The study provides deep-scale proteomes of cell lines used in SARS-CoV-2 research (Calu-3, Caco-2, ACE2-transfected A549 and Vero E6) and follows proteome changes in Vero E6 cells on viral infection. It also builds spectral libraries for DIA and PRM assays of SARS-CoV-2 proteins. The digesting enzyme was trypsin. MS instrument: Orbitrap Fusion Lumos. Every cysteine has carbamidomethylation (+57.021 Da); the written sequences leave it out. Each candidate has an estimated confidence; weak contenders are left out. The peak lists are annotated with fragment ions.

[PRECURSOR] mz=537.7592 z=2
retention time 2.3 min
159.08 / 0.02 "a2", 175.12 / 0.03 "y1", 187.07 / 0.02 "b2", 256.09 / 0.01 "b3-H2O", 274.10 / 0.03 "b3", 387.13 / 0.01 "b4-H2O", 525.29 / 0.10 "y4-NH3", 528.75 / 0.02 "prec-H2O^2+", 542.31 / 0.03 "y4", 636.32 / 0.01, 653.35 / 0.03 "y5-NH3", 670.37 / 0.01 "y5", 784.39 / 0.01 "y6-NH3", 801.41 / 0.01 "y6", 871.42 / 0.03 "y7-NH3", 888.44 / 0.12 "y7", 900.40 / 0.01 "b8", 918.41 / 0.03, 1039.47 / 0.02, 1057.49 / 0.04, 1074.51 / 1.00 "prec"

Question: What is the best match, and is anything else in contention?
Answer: {"GESMQPNRR": 0.99}